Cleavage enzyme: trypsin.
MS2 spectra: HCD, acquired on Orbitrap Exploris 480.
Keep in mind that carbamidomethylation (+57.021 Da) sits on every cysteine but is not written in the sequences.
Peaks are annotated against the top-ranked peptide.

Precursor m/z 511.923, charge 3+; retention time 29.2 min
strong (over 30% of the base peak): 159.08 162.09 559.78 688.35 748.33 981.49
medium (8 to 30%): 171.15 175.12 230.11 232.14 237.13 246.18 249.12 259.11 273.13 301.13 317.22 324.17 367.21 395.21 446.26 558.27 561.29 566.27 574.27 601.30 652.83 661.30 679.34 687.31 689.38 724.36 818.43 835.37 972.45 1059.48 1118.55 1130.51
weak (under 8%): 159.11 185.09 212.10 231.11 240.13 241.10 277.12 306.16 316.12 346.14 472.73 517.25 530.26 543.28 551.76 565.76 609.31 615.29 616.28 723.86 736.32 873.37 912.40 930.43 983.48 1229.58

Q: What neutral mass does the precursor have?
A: The value is 1532.747 Da, the product of (m/z − 1.00728) and 3.

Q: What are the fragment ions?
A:
m/z 246.18: y2
m/z 317.22: y3
m/z 159.11: y3++
m/z 446.26: y4
m/z 561.29: y5
m/z 818.43: y7
m/z 981.49: y8
m/z 1118.55: y9
m/z 559.78: y9++
m/z 609.31: y10++
m/z 652.83: y11++
m/z 688.35: y12++
m/z 723.86: y13++
m/z 159.08: b2
m/z 230.11: b3
m/z 543.28: y5-H2O
m/z 679.34: y12-H2O++
m/z 212.10: b3-H2O
m/z 237.13: internal VH
m/z 273.13: internal HY-CO
m/z 301.13: internal HY
m/z 306.16: internal SVH-H2O
m/z 316.12: internal DEA
m/z 324.17: internal SVH
m/z 395.21: internal ASVH
m/z 558.27: internal HYEK
m/z 724.36: y13++ isotope

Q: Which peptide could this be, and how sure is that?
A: {"SAASVHYEKDEAVK": "99%"}

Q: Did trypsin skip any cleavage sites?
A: The chain stayed uncut after K9, which makes 1.